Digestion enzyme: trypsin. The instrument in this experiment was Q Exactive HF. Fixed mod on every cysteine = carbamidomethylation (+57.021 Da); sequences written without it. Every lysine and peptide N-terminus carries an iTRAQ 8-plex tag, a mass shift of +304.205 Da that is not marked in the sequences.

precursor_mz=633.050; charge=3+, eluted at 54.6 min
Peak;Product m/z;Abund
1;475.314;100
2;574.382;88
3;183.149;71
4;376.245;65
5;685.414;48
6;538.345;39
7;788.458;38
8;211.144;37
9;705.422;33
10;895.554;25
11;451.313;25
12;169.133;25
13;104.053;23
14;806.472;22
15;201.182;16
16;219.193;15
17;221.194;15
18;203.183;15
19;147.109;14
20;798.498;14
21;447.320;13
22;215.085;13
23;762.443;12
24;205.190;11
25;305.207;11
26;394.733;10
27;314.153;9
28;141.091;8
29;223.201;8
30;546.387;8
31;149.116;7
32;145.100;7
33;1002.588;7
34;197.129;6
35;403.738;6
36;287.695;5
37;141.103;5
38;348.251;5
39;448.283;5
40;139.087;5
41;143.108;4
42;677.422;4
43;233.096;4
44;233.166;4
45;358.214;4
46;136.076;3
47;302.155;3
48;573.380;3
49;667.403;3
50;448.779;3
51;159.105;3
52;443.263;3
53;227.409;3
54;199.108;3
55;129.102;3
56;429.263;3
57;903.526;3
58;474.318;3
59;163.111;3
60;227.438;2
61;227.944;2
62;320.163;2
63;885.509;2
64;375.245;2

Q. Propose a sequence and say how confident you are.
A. AVVMTPVPLFSK, 99%

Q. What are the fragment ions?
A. 451.31 = y1, 538.35 = y2, 685.41 = y3, 798.50 = y4, 895.55 = y5, 448.28 = y5^2, 376.25 = b1, 475.31 = b2, 574.38 = b3, 705.42 = b4, 806.47 = b5, 903.53 = b6, 1002.59 = b7, 667.40 = y3-18, 788.46 = b5-18, 885.51 = b6-18, 348.25 = a1, 447.32 = a2, 546.39 = a3, 169.13 = int(PV-28), 183.15 = int(PL-28), 197.13 = int(PV), 199.11 = int(TP), 211.14 = int(PL), 215.09 = int(MT-18), 233.10 = int(MT), 104.05 = imm(M)